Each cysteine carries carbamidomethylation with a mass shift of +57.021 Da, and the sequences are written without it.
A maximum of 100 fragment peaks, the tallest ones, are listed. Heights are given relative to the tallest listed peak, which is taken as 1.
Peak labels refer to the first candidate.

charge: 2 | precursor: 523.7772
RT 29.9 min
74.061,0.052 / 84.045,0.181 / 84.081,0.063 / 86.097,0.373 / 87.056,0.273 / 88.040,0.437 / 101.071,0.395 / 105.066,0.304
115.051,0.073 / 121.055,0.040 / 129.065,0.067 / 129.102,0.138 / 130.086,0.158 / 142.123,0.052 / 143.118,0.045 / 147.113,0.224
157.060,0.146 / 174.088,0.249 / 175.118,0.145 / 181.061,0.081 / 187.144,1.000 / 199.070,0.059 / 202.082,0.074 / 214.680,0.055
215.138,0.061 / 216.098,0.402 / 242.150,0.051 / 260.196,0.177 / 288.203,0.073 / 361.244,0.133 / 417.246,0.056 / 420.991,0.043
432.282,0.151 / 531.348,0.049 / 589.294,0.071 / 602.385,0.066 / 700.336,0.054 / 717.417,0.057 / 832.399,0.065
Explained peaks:
147.113 y1 +K
260.196 y2 +L
361.244 y3 +T
432.282 y4 +A
531.348 y5 +V
602.385 y6 +A
717.417 y7 +D
202.082 b2 +NS
129.102 y1-H2O
130.086 y1-NH3
87.056 a1
174.088 a2
242.150 AVA internal
74.061 Imm-T
84.045 Imm-Q-NH3
84.081 Imm-K-NH3
86.097 Imm-L/I
88.040 Imm-D
101.071 Imm-Q
Sequence: NSQDAVATLK
Conf.: 99%
Mods: none
Elemental formula: C43H75N13O17
Calculated mass: 1045.5404 Da
Precursor error: -0.5 ppm
Explained intensity: 53%
Cleavages seen: 8 of 9
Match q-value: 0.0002
From protein: Small ribosomal subunit protein uS7 (rpsG, A0A2K2XT58)

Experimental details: Derived from Microbacterium sp. LEw-1055. Proteins separated by SDS-PAGE, bands sliced and digested with trypsin; peptides analysed by nanoLC-MS/MS on a Q Exactive HF with a 180-min gradient. Experimental condition: strain: Viu22. Cleaved with trypsin. Mass spectrometer: Q Exactive HF.